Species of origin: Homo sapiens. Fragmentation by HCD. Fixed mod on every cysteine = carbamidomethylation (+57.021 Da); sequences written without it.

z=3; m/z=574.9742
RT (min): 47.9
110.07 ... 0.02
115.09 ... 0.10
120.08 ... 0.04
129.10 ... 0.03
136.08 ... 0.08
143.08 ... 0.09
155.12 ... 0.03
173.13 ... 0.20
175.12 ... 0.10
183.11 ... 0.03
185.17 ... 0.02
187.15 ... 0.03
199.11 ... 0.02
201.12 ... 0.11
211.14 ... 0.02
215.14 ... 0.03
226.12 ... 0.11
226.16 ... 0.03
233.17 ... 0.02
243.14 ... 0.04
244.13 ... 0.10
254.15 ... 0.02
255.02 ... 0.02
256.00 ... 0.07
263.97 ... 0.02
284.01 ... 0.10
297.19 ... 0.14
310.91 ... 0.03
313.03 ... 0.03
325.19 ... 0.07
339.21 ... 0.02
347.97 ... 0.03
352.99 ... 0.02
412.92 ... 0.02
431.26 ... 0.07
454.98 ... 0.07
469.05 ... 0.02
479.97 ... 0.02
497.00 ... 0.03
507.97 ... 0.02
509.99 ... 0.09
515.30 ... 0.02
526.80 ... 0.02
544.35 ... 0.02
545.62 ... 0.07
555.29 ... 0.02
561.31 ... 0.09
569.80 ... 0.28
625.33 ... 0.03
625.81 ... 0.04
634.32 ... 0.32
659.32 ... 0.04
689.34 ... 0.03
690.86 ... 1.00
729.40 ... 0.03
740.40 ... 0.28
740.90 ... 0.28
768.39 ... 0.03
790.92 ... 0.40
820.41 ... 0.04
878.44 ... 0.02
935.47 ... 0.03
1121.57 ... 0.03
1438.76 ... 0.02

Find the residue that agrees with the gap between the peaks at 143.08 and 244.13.
Measured gap 101.05 versus residue mass 101.05: a match to threonine (T).

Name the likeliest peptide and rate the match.
AATVLESVYIDETRR, probability 0.99

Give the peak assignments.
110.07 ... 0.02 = ?
115.09 ... 0.10 = a2
120.08 ... 0.04 = ?
129.10 ... 0.03 = ?
136.08 ... 0.08 = immonium Y
143.08 ... 0.09 = b2
155.12 ... 0.03 = ?
173.13 ... 0.20 = int TV-CO
175.12 ... 0.10 = y1
183.11 ... 0.03 = int TV-H2O
185.17 ... 0.02 = ?
187.15 ... 0.03 = ?
199.11 ... 0.02 = ?
201.12 ... 0.11 = int TV
211.14 ... 0.02 = ?
215.14 ... 0.03 = int LE-CO
226.12 ... 0.11 = b3-H2O
226.16 ... 0.03 = ?
233.17 ... 0.02 = ?
243.14 ... 0.04 = int LE
244.13 ... 0.10 = b3
254.15 ... 0.02 = ?
255.02 ... 0.02 = ?
256.00 ... 0.07 = ?
263.97 ... 0.02 = ?
284.01 ... 0.10 = ?
297.19 ... 0.14 = ?
310.91 ... 0.03 = ?
313.03 ... 0.03 = ?
325.19 ... 0.07 = b4-H2O
339.21 ... 0.02 = ?
347.97 ... 0.03 = ?
352.99 ... 0.02 = ?
412.92 ... 0.02 = ?
431.26 ... 0.07 = ?
454.98 ... 0.07 = ?
469.05 ... 0.02 = ?
479.97 ... 0.02 = ?
497.00 ... 0.03 = ?
507.97 ... 0.02 = ?
509.99 ... 0.09 = ?
515.30 ... 0.02 = ?
526.80 ... 0.02 = ?
544.35 ... 0.02 = ?
545.62 ... 0.07 = ?
555.29 ... 0.02 = ?
561.31 ... 0.09 = y4
569.80 ... 0.28 = y9++
625.33 ... 0.03 = ?
625.81 ... 0.04 = y10-NH3++
634.32 ... 0.32 = y10++
659.32 ... 0.04 = y5-NH3
689.34 ... 0.03 = ?
690.86 ... 1.00 = y11++
729.40 ... 0.03 = ?
740.40 ... 0.28 = y12++
740.90 ... 0.28 = y12++ isotope
768.39 ... 0.03 = ?
790.92 ... 0.40 = y13++
820.41 ... 0.04 = ?
878.44 ... 0.02 = ?
935.47 ... 0.03 = ?
1121.57 ... 0.03 = y9-NH3
1438.76 ... 0.02 = ?

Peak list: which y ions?
y1, y4, y9, y10, y11, y12 and y13.